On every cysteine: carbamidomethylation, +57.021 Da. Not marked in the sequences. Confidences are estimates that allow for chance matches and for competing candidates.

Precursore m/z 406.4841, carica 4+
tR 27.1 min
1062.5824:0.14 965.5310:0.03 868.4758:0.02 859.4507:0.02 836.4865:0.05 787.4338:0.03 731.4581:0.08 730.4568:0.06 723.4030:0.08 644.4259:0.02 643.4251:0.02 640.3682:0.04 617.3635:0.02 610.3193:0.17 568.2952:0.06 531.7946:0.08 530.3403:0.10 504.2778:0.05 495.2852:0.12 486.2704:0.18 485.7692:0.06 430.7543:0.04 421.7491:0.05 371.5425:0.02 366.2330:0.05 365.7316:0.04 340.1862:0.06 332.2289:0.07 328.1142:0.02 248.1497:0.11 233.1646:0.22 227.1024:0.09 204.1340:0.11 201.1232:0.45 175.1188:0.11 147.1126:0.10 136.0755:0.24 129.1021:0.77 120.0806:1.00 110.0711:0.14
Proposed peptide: LFATKPELLDYKGK (confidence 99%)
Mods: none
Molecular formula: C77H123N17O21
Precursor mass error: -0.4 ppm
Matched intensity: 67%
Fragment assignments: {"F immonium": 120.0806, "y1-H2O": 129.1021, "Y immonium": 136.0755, "y1": 147.1126, "y2": 204.1340, "internal PE": 227.1024, "a2": 233.1646, "y4++": 248.1497, "y3": 332.2289, "internal PEL": 340.1862, "y9++": 531.7946, "internal PELLD": 568.2952, "y5": 610.3193, "y6": 723.4030, "b7": 787.4338, "y7": 836.4865, "y8": 965.5310, "y9": 1062.5824}

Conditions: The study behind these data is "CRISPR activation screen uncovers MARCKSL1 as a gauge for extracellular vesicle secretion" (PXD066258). organism=Homo sapiens. The peptides come from proteins digested with trypsin. Method used for fragmentation: HCD.